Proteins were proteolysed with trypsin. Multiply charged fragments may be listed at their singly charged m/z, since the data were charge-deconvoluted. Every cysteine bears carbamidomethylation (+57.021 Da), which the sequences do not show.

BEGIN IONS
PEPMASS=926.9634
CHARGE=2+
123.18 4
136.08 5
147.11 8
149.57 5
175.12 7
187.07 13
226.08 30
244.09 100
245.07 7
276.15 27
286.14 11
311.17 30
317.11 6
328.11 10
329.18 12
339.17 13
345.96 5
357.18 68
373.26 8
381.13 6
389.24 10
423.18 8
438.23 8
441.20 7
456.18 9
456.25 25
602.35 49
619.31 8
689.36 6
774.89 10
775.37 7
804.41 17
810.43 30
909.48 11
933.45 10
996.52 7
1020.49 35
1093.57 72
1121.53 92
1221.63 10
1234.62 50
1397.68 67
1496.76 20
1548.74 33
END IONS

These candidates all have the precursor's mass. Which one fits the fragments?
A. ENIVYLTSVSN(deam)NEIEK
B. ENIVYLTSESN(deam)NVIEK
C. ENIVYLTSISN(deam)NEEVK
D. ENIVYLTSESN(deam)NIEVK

Answer: B (ENIVYLTSESN(deam)NVIEK). A count of matched b and y ions gives 13 for A, 15 for B, 11 for C and 13 for D.

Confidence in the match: 0.90
Alternative assignments: ENIVYLTSESNN(deam)VIEK, probability 0.10
Fragment matches for the leading candidate:
147.11 y1
276.15 y2
389.24 y3
602.35 y5
804.41 y7
933.45 y8
1020.49 y9
1121.53 y10
1234.62 y11
1397.68 y12
1496.76 y13
244.09 b2
357.18 b3
456.25 b4
619.31 b5
226.08 b2-H2O
339.17 b3-H2O
438.23 b4-H2O
329.18 a3
317.11 int SN(deam)N
136.08 imm. Y